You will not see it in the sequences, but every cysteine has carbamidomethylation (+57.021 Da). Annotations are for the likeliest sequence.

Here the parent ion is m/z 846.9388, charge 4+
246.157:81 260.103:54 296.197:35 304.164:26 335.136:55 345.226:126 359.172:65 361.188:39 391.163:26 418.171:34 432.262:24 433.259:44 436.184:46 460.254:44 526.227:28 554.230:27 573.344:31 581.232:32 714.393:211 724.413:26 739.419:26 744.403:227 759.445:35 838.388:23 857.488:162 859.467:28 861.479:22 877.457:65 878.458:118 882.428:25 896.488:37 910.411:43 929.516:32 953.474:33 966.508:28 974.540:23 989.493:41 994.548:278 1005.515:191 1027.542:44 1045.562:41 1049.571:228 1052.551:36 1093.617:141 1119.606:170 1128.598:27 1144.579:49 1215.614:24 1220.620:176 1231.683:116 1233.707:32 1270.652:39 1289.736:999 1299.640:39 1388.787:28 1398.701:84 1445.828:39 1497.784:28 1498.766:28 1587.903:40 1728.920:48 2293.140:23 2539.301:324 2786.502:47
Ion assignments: y12 = 1289.736, y9 = 994.548, y7 = 744.403, y8 = 857.488, y10 = 1093.617, y3 = 345.226, b3 = 335.136, y27 = 2786.502, b4 = 436.184, int. PVVH = 433.259, y4 = 460.254, y16 = 1587.903, int. AFAA = 361.188, y14 = 1445.828, y26+++ = 896.488, int. VPV = 296.197, b4-H2O = 418.171, b5-H2O = 581.232
Candidate: YGNTYVIDRPGLDDAFAAGVPVVHLGQVDGIR
Estimated probability: 0.90
Mods: none; Formula: C152H234N42O46; Precursor error: -0.0 ppm; Share of listed intensity explained: 45%; Cleavages seen: 13 of 31; Species: Streptomyces rimosus; Order taken from the database: Y1-N3, I7-F16, G19-V20, P21-V22, G26-V28, G30-R32

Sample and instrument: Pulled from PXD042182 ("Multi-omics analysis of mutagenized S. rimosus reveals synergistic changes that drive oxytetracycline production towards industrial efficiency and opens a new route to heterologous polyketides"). Sample organism: Streptomyces rimosus subsp. rimosus. Recorded for this sample: material: cells. Peptides were generated by digestion with trypsin. Instrument for these spectra: Q Exactive HF. Processing: isotope clusters collapsed and converted to charge 1; other peaks left as measured.